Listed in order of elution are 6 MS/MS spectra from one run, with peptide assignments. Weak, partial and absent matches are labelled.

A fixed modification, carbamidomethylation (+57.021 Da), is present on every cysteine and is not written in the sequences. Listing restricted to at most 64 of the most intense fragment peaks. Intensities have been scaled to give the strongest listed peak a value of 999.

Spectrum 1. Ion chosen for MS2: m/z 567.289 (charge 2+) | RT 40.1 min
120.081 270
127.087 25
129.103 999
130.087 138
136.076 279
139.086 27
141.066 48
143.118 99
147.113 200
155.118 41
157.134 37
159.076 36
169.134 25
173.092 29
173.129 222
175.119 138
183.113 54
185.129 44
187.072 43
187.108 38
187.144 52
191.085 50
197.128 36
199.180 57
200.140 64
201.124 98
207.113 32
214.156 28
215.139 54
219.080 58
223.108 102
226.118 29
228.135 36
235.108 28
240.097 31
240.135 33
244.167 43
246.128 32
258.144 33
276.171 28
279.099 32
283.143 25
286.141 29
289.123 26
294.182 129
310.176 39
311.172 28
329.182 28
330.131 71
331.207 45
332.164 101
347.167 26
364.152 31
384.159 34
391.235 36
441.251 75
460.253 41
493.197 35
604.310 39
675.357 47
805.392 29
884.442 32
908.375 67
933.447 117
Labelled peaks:
y1 +K: 147.113
y2 +F: 294.182
y3 +F: 441.251
y4 +Y: 604.310
y5 +A: 675.357
y7 +EE: 933.447
b2 +AK: 200.140
b3 +E: 329.182
y1-H2O: 129.103
y1-NH3: 130.087
y2-H2O: 276.171
b2-NH3: 183.113
b3-H2O: 311.172
EEA internal: 330.131
EAY internal: 364.152
EEAY internal: 493.197
immonium F: 120.081
immonium Y: 136.076
Proposed peptide: AKEEAYFFK selected as M+1 [firm]
Molecular formula: C55H77N11O15

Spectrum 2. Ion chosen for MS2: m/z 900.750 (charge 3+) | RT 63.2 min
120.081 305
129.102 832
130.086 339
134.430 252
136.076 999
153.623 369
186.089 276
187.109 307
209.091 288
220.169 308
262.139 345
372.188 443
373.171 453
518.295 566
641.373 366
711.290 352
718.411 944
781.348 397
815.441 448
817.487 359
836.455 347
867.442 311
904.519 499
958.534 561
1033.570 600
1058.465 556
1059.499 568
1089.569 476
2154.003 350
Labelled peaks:
y2 +DK: 262.139
y4 +KQ: 518.295
y6 +SI: 718.411
y7 +V: 817.487
y8 +S: 904.519
y9 +E: 1033.570
b6: 711.290
b9 +TFV: 1058.465
y1-H2O: 129.102
y1-NH3: 130.086
y3-H2O: 372.188
y3-NH3: 373.171
SV internal: 187.109
immonium F: 120.081
immonium Y: 136.076
Proposed peptide: ISDEEHTFVYDNDTESVSIKQDK selected as M+1 [good]
Molecular formula: C115H175N29O46

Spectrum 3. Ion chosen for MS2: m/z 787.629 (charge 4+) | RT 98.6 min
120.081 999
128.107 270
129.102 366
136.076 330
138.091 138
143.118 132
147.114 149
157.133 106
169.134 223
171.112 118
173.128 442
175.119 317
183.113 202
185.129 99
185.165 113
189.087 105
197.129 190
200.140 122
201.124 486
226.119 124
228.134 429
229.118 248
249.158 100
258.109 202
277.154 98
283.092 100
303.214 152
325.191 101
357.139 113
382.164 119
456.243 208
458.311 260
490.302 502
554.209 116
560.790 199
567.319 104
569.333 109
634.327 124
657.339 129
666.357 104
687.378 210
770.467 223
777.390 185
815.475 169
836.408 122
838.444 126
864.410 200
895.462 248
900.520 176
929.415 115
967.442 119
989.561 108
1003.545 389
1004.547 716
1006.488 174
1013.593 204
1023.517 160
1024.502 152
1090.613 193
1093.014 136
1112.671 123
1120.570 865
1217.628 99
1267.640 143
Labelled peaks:
y1 +R: 175.119
y2 +K: 303.214
y5 +AYE: 666.357
y7 +TA: 838.444
y8 +G: 895.462
y9 +Q: 1023.517
y10 +P: 1120.570
y10++: 560.790
y11 +F: 1267.640
y11++: 634.327
y17++: 929.415
y9-NH3: 1006.488
b8-NH3: 836.408
b10-NH3: 1024.502
immonium F: 120.081
immonium Y: 136.076
Proposed peptide: QDGDKLPVSTFVGMEDGTFPQGTAAYEKR selected as M+3 [fair] or Q[Deamidated]DGDKLPVSTFVGMEDGTFPQGTAAYEKR selected as M+2 [speculative]
Either deamidation, or the instrument picked a heavier isotope.

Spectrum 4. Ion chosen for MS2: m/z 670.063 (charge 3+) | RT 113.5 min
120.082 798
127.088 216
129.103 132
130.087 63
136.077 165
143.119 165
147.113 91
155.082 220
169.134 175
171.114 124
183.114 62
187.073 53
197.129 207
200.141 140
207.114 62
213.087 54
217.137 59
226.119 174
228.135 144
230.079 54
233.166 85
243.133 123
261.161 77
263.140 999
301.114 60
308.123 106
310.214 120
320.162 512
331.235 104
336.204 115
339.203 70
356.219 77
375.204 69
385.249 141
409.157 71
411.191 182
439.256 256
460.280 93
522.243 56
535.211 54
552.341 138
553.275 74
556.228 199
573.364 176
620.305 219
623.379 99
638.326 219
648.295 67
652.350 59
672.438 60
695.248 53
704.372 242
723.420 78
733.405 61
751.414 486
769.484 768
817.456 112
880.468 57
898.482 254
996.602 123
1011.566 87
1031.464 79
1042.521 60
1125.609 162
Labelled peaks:
y1 +K: 147.113
y3 +LA: 331.235
y4 +E: 460.280
y5 +L: 573.364
y6 +V: 672.438
y7 +P: 769.484
y7++: 385.249
y9 +NI: 996.602
b3 +VVH: 336.204
b6 +TSN: 638.326
b7 +I: 751.414
b8 +F: 898.482
b9 +L: 1011.566
b10 +N: 1125.609
y1-H2O: 129.103
y1-NH3: 130.087
y2-H2O: 200.141
b7-H2O: 733.405
b8-H2O: 880.468
a7: 723.420
IPV internal: 310.214
LEL internal: 356.219
NIF internal: 375.204
PVLE internal: 439.256
PVLEL internal: 552.341
PVLELA internal: 623.379
immonium F: 120.082
Proposed peptide: VVHTSNIFLNIPVLELAK selected as M+1 [firm]
Molecular formula: C94H155N23O25

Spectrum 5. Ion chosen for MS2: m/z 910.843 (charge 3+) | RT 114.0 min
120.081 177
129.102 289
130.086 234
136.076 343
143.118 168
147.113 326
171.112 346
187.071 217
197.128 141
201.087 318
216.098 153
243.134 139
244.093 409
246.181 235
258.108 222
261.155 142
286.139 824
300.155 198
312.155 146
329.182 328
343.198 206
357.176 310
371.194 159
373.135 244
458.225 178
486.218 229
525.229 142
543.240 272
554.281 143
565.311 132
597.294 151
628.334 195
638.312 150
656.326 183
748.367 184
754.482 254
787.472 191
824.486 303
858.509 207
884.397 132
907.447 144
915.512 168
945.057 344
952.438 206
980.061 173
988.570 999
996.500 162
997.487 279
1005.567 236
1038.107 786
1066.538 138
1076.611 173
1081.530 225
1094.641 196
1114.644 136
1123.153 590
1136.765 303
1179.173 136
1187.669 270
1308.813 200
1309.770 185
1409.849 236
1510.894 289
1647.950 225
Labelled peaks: none made
Proposed peptide: no peptide assigned

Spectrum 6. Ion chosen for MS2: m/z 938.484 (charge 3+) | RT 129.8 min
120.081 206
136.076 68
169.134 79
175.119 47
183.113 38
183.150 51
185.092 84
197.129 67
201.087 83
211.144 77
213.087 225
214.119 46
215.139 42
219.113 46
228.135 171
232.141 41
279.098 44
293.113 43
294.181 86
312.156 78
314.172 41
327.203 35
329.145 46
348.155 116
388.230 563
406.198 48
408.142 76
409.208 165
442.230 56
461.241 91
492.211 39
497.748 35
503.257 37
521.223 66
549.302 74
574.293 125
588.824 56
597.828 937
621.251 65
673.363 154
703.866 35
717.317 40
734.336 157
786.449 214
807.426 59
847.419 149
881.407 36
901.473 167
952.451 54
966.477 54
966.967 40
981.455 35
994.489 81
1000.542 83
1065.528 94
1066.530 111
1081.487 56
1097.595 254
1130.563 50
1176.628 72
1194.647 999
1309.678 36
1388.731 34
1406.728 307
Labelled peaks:
y1 +R: 175.119
y2 +G: 232.141
y4 +GV: 388.230
y5 +N[Deamidated]: 503.257
y6 +A: 574.293
y7 +V: 673.363
y8 +I: 786.449
y9 +D: 901.473
y10 +V: 1000.542
y11 +P: 1097.595
y11++: 549.302
y12 +P: 1194.647
y12++: 597.828
y13 +D: 1309.678
y14++ +P: 703.866
b2 +IN: 228.135
b3 +V: 327.203
b4 +D: 442.230
b6 +YE: 734.336
b7 +I: 847.419
b8 +F: 994.489
b9 +A: 1065.528
b12 +EIV: 1406.728
y12-H2O: 1176.628
y12-H2O++: 588.824
b6-NH3: 717.317
VP-CO internal: 169.134
PD-CO internal: 185.092
VP internal: 197.129
AE internal: 201.087
PD internal: 213.087
NV internal: 214.119
FA internal: 219.113
DY internal: 279.098
YE internal: 293.113
PPV internal: 294.181
VPD internal: 312.156
AEI internal: 314.172
NVD internal: 329.145
FAE internal: 348.155
YEI internal: 406.198
DYE internal: 408.142
VPDP internal: 409.208
EIFA internal: 461.241
NVDY internal: 492.211
DYEI internal: 521.223
immonium F: 120.081
immonium Y: 136.076
b9 M+1: 1066.530
Proposed peptide: INVDYEIFAEIVPDPPVDIVAN[Deamidated]GVGR selected as M+1 [good]
Molecular formula: C128H198N30O41

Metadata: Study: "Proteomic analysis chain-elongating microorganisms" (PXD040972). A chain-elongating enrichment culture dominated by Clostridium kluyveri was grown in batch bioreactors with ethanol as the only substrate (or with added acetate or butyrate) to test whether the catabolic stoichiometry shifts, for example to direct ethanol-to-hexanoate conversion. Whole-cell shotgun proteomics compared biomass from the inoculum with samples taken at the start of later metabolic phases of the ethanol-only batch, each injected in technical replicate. Cell pellets lysed by bead beating in TEAB/NaDOC/B-PER, TCA precipitation, reduction, alkylation, trypsin digestion, HLB SPE; nanoLC C18 (EASY-nLC 1200) with Q Exactive Plus Orbitrap, DDA top 10, label-free quantification. Proteins were cut into peptides with trypsin. Fragmentation: HCD.